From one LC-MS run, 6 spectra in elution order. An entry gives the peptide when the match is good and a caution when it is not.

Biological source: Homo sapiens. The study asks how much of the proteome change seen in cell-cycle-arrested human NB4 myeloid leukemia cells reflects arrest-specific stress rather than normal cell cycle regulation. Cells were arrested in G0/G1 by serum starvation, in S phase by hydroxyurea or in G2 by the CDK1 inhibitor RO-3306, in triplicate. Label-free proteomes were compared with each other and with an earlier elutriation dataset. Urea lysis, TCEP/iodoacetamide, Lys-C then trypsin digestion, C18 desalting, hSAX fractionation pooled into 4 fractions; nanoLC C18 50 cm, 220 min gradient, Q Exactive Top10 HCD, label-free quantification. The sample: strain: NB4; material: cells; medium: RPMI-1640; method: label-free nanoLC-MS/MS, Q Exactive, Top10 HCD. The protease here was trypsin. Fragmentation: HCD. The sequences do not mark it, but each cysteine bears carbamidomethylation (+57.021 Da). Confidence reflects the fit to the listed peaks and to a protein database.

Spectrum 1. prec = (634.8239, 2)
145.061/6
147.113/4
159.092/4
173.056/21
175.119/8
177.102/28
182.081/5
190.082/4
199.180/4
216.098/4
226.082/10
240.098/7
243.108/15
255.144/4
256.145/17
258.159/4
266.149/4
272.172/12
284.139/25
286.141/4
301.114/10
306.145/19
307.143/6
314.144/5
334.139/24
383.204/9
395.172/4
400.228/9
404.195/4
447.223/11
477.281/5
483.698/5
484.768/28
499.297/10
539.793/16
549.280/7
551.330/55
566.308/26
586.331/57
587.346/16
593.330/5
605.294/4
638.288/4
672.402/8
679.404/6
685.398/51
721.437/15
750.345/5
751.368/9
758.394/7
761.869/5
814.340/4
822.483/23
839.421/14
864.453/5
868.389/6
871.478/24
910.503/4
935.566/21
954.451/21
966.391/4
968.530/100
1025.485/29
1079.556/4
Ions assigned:
m/z 145.061: a1
m/z 159.092: imm. W
m/z 173.056: b1
m/z 175.119: y1
m/z 255.144: y2-NH3
m/z 256.145: internal PW-CO
m/z 272.172: y2
m/z 284.139: internal PW
m/z 301.114: b2
m/z 383.204: y3-NH3
m/z 400.228: y3
m/z 484.768: y8++
m/z 499.297: y4
m/z 539.793: y9-H2O++
m/z 586.331: y5
m/z 685.398: y6
m/z 871.478: y7
m/z 968.530: y8
m/z 1079.556: y9-NH3
Possible identities:
- [Carbamyl]-EQPWVSVQPR | secure
Probably co-isolated: NQADCIPFFR, charge 2, m/z 634.30; its peaks: b2 243.108, b3 314.144, y4 566.308, y6 839.421, y7 954.451, y8 1025.485

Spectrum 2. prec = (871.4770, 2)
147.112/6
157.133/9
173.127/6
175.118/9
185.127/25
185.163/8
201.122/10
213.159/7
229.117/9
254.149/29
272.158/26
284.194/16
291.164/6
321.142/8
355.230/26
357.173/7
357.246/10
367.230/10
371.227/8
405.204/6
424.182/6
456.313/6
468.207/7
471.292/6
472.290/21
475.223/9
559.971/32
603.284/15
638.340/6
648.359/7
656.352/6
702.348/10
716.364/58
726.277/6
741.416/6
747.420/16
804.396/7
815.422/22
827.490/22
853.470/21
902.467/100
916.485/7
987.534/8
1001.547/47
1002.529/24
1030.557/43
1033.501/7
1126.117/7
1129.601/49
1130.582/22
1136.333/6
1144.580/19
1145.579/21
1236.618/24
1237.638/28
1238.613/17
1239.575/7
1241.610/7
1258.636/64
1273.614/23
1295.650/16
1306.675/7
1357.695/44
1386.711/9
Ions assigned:
m/z 157.133: a2
m/z 173.127: internal SI-CO
m/z 175.118: y1
m/z 185.127: b2
m/z 185.163: internal IV-CO
m/z 201.122: internal SI
m/z 213.159: internal IV
m/z 229.117: internal VE
m/z 254.149: b3-H2O
m/z 272.158: b3
m/z 357.173: internal VEQ
m/z 367.230: b4-H2O
m/z 371.227: internal ASIV
m/z 475.223: y4
m/z 603.284: y5
m/z 716.364: y6
m/z 741.416: b7
m/z 815.422: y7
m/z 902.467: y8
m/z 1001.547: y9
m/z 1129.601: y10
m/z 1241.610: y11-NH3
m/z 1258.636: y11
m/z 1357.695: y12
Possible identities:
- LASIVEQVSVLQNQ[Deamidated]GR | uncertain
- LASIVEQVSVLQN[Deamidated]QGR | outside chance

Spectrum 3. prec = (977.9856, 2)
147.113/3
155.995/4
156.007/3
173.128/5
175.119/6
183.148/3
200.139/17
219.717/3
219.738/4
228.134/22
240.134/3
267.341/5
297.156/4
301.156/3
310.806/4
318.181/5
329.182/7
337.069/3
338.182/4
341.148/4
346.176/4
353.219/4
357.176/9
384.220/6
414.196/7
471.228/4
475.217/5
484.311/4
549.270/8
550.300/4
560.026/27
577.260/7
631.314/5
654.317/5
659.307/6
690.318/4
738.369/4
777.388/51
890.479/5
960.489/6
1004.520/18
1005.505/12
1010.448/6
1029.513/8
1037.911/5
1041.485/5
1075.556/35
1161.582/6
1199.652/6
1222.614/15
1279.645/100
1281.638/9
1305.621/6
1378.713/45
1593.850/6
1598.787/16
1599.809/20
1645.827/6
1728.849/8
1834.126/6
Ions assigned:
m/z 175.119: y1
m/z 200.139: a2
m/z 228.134: b2
m/z 329.182: a3
m/z 338.182: y2
m/z 341.148: internal PN[Deamidated]Q
m/z 357.176: b3
m/z 414.196: b4
m/z 549.270: a5
m/z 577.260: b5
m/z 659.307: b6-NH3
m/z 777.388: y6
m/z 890.479: y7
m/z 1004.520: y8
m/z 1075.556: y9
m/z 1222.614: y10
m/z 1279.645: y11
m/z 1378.713: y12
m/z 1598.787: y14
Possible identities:
- NLEGYVGFANLPN[Deamidated]QVYR | uncertain
- NLEGYVGFANLPNQ[Deamidated]VYR | uncertain

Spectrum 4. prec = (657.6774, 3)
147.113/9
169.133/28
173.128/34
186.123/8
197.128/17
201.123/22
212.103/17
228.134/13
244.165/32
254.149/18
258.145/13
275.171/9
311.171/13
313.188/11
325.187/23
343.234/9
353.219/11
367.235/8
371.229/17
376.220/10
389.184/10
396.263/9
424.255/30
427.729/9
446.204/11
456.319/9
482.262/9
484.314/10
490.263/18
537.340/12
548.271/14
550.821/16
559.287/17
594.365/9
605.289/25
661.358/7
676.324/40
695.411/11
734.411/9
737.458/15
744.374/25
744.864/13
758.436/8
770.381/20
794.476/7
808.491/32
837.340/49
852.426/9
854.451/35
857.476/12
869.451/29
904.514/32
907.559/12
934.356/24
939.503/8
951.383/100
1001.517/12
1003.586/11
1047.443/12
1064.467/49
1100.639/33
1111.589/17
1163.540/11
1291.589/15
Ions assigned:
m/z 147.113: y1
m/z 169.133: internal PV-CO
m/z 173.128: a2
m/z 197.128: internal PV
m/z 201.123: b2
m/z 228.134: internal VGA
m/z 254.149: internal PVG
m/z 258.145: y3-NH3
m/z 275.171: y3
m/z 325.187: internal PVGA
m/z 343.234: a4
m/z 353.219: b4-H2O
m/z 367.235: internal GLPV
m/z 371.229: b4
m/z 376.220: y4
m/z 424.255: internal PVGAV
m/z 456.319: a5
m/z 484.314: b5
m/z 490.263: y5
m/z 537.340: internal PVGAVI
m/z 605.289: y6
m/z 676.324: y7
m/z 737.458: b8
m/z 808.491: b9
m/z 907.559: b10
m/z 934.356: y9-NH3
m/z 951.383: y9
m/z 1047.443: y10-NH3
m/z 1064.467: y10
m/z 1163.540: y11
m/z 1291.589: y13
Possible identities:
- ISLGLPVGAVIN[Deamidated]CADNTGAK | secure

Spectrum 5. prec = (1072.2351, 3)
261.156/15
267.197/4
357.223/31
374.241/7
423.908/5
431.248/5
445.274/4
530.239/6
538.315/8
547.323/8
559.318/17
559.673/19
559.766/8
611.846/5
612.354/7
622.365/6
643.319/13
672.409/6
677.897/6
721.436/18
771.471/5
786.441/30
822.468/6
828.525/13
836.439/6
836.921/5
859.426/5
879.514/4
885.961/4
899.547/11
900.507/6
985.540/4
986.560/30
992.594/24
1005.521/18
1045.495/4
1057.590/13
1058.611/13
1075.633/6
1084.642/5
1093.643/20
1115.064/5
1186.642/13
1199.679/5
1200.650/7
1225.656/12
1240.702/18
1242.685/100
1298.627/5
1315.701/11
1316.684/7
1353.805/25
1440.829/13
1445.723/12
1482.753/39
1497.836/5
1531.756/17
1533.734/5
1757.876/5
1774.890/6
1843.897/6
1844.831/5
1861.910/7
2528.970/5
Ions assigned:
m/z 261.156: y2
m/z 357.223: b3
m/z 374.241: y3
m/z 431.248: b9-H2O++
m/z 445.274: y4
m/z 538.315: b11-H2O++
m/z 547.323: b11++
m/z 559.318: y5
m/z 611.846: b12-H2O++
m/z 612.354: b12-NH3++
m/z 622.365: b6
m/z 672.409: y6
m/z 721.436: b7
m/z 786.441: y7
m/z 822.468: b8
m/z 879.514: b9
m/z 899.547: y8
m/z 986.560: y9
m/z 992.594: b10
m/z 1005.521: b20-H2O++
m/z 1057.590: y10
m/z 1075.633: b11-H2O
m/z 1093.643: b11
m/z 1186.642: y11
m/z 1240.702: b12
m/z 1315.701: y12
m/z 1353.805: b13
m/z 1440.829: b14
m/z 1497.836: b15
m/z 1531.756: y14
m/z 1843.897: y18-NH3
Possible identities:
- RTVPPAVTGITFLSGGQSEEEASINLNAINK isolated at M+1 | probable

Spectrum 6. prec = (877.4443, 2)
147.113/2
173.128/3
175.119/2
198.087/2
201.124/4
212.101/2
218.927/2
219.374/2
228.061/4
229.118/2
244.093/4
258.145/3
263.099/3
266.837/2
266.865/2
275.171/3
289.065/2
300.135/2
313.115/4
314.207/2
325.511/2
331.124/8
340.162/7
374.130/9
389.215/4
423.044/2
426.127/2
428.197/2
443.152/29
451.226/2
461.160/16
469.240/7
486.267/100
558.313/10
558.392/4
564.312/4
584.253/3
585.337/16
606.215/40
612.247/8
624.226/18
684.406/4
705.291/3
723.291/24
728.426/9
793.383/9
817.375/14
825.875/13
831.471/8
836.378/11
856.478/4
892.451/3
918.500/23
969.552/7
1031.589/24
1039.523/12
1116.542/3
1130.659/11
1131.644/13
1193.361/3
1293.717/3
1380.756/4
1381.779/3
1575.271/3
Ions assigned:
m/z 147.113: y1
m/z 173.128: internal IS-CO
m/z 201.124: internal IS
m/z 212.101: internal PN
m/z 228.061: b2-H2O
m/z 244.093: internal DQ
m/z 258.145: y2-NH3
m/z 275.171: y2
m/z 313.115: internal DQS-H2O
m/z 331.124: internal DQS
m/z 340.162: internal PNQ
m/z 374.130: b3
m/z 389.215: y3
m/z 443.152: b4-H2O
m/z 461.160: b4
m/z 469.240: y4-NH3
m/z 486.267: y4
m/z 585.337: y5
m/z 606.215: b5-H2O
m/z 624.226: b5
m/z 684.406: y6
m/z 705.291: b6-H2O
m/z 723.291: b6
m/z 831.471: y7
m/z 836.378: b7
m/z 918.500: y8
m/z 1031.589: y9
m/z 1130.659: y10
m/z 1293.717: y11
m/z 1380.756: y12
Possible identities:
- [Carbamyl]-SDQSYVISFVVPNQK | secure